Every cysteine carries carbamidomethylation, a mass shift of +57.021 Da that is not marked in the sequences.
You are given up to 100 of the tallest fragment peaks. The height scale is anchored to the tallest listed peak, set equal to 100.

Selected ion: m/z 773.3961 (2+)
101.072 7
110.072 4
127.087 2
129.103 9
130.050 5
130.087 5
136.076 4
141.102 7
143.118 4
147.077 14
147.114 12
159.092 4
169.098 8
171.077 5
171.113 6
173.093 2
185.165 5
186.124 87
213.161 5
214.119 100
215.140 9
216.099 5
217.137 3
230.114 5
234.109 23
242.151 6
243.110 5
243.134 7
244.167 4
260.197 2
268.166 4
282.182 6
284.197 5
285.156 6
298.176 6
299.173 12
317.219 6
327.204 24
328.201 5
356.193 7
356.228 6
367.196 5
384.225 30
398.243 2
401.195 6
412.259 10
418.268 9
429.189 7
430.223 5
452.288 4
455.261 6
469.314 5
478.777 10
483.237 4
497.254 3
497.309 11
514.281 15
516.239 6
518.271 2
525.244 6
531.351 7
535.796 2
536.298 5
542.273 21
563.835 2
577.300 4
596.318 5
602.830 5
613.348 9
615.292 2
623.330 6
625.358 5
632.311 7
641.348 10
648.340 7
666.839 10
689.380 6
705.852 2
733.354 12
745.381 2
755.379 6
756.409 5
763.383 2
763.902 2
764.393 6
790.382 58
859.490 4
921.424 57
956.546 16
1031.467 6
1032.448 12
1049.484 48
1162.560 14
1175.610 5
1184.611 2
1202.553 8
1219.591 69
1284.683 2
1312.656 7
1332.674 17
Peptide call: NVIGLQMGTNRGASQ
Confidence: high
Not ruled out: nothing close
Intensity explained: 67%
Taxon: Homo sapiens
Precursor neutral mass: 1544.778 Da
Order not fixed by the main ion series: N1-V2, R11-A13
Explained peaks: 147.077 (y1), 234.109 (y2), 518.271 (y5), 632.311 (y6), 733.354 (y7), 790.382 (y8), 921.424 (y9), 1049.484 (y10), 525.244 (y10^2+), 1162.560 (y11), 1219.591 (y12), 1332.674 (y13), 666.839 (y13^2+), 214.119 (b2), 327.204 (b3), 384.225 (b4), 497.309 (b5), 756.409 (b7), 130.050 (y1-NH3), 216.099 (y2-H2O), 615.292 (y6-NH3), 1031.467 (y10-H2O), 1032.448 (y10-NH3), 516.239 (y10-H2O^2+), 1202.553 (y12-NH3), 367.196 (b4-NH3), 186.124 (a2), 356.228 (a4), 469.314 (a5), 764.393 (parent-H2O^2+), 143.118 (int IG-CO), 171.113 (int IG), 185.165 (int VI-CO), 213.161 (int VI), 242.151 (int LQ), 284.197 (int IGL), 299.173 (int GLQ), 412.259 (int IGLQ), 101.072 (imm Q)

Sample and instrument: The sample was obtained from Homo sapiens. Fragmentation was carried out by HCD.